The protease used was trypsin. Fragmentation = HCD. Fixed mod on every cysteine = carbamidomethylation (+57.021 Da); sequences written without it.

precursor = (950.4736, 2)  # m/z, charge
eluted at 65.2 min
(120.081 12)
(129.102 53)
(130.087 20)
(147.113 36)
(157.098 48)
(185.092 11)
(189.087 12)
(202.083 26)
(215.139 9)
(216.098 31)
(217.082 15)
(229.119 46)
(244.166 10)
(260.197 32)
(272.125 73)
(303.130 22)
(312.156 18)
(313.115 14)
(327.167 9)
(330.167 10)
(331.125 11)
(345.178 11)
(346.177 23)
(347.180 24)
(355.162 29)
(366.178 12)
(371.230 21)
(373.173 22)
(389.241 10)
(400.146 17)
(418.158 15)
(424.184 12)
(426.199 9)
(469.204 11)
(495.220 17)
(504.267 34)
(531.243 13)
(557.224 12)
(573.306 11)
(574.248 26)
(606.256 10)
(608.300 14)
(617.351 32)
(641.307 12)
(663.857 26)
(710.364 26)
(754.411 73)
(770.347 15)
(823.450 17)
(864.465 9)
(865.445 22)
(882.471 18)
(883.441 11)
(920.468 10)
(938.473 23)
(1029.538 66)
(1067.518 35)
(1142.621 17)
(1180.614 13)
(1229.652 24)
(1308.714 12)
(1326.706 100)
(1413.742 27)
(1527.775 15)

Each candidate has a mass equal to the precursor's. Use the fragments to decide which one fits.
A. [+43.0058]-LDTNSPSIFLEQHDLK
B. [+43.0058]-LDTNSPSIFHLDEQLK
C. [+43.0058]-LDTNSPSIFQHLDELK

C, [+43.0058]-LDTNSPSIFQHLDELK. Counting the matched b and y ions gives 14 for A, 14 for B and 18 for C.

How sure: 99%
Peak annotations: {"147.113": "y1", "260.197": "y2", "389.241": "y3", "504.267": "y4", "617.351": "y5", "754.411": "y6", "882.471": "y7", "1029.538": "y8", "1142.621": "y9", "1229.652": "y10", "1326.706": "y11", "663.857": "y11²⁺", "1413.742": "y12", "1527.775": "y13", "157.098": "b1", "272.125": "b2", "373.173": "b3", "574.248": "b5", "130.087": "y1-NH3", "371.230": "y3-H2O", "864.465": "y7-H2O", "865.445": "y7-NH3", "355.162": "b3-H2O", "469.204": "b4-H2O", "557.224": "b5-NH3", "129.102": "a1", "345.178": "a3", "185.092": "int(SP)", "189.087": "int(DT-CO)", "202.083": "int(NS)", "216.098": "int(TN)", "217.082": "int(DT)", "229.119": "int(LD)", "303.130": "int(TNS)", "313.115": "int(DTN-H2O)", "331.125": "int(DTN)", "366.178": "int(HLD)", "418.158": "int(DTNS)", "495.220": "int(HLDE)", "573.306": "int(PSIFQ)", "710.364": "int(PSIFQH)", "120.081": "imm(F)"}